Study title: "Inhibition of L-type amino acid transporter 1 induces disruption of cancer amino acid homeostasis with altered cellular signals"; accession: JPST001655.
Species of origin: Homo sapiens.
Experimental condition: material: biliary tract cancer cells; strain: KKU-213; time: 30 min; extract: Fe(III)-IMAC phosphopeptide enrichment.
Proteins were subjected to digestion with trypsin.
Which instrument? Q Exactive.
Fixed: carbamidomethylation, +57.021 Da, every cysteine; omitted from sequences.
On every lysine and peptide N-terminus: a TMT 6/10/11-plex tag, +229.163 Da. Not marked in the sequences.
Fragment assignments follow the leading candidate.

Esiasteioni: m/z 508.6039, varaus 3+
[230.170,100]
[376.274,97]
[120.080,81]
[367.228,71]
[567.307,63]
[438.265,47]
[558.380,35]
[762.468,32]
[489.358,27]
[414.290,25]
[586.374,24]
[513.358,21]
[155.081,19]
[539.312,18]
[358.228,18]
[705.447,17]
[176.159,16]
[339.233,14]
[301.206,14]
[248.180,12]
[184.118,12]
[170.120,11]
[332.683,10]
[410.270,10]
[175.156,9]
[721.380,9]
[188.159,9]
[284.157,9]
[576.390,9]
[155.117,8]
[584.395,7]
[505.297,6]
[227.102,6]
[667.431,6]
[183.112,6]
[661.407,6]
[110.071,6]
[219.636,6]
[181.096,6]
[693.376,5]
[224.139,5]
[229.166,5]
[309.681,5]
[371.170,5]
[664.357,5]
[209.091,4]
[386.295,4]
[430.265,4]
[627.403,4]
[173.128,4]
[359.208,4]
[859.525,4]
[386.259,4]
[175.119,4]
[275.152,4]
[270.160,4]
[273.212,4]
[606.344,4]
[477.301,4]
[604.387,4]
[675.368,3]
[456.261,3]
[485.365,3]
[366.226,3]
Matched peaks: 230.170 = intact tag, 376.274 = y1, 120.080 = immonium F, 367.228 = b1, 567.307 = b3, 438.265 = b2, 558.380 = y3-H3PO4, 762.468 = y5-H3PO4, 489.358 = y2, 155.081 = PG internal, 539.312 = a3, 705.447 = y4-H3PO4, 339.233 = a1, 184.118 = b1^2, 332.683 = b4^2, 410.270 = a2, 721.380 = b5, 284.157 = b3^2, 227.102 = EP internal, 110.071 = immonium H, 219.636 = b2^2, 664.357 = b4, 209.091 = EP-H2O internal, 430.265 = y6-H3PO4^2, 859.525 = y6-H3PO4, 275.152 = b3-H2O^2
Best candidate: HAEPGFS[Phospho]LK [0.99]
Mods: phosphorylation on S7
Mass error: -3.4 ppm
Protein match: Membrane-associated tyrosine- and threonine-specific cdc2-inhibitory kinase (PKMYT1, Q99640)
Residues: 34-42
Protein's organism: Homo sapiens
Order taken from the database: F6-S7